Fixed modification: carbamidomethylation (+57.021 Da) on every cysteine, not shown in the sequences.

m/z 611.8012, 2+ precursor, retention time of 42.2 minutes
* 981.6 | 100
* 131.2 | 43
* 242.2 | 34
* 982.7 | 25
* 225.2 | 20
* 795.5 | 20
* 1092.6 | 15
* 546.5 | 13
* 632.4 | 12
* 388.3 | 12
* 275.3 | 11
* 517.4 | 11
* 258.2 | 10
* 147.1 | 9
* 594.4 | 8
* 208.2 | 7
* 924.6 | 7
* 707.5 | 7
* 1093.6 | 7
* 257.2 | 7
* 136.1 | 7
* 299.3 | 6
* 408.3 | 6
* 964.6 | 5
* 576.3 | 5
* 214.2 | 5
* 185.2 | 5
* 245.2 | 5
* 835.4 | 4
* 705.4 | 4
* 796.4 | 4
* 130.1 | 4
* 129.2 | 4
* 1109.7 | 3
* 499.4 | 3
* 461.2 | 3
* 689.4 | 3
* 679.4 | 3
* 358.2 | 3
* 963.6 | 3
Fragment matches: 129.2 y1-H2O, 130.1 y1-NH3, 136.1 Imm-Y, 147.1 y1, 214.2 a2, 225.2 b2-NH3, 242.2 b2, 257.2 y2-H2O, 258.2 y2-NH3, 275.3 y2, 299.3 b3, 388.3 y3, 499.4 y4-H2O, 517.4 y4, 546.5 y9-H2O^2, 632.4 y5, 689.4 b6-NH3, 795.5 y6, 796.4 y6 iso1, 835.4 b7, 924.6 y7, 963.6 y8-H2O, 964.6 y8-NH3, 981.6 y8, 982.7 y8 iso1, 1092.6 y9-NH3, 1093.6 y9-NH3 iso1, 1109.7 y9
Ranking:
  LQGEYDELQK [very strong]
Formula: C53H83N13O20 | Theoretical neutral mass: 1221.5877 Da | Share of listed intensity explained: 79% | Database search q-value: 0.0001 | Residues whose order the peaks leave open: none

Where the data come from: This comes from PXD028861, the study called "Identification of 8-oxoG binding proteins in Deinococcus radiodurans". Sample: Deinococcus radiodurans R1 = ATCC 13939 = DSM 20539. Digested with trypsin. The method of fragmentation was HCD. Fragment m/z values are accurate only to about 0.5.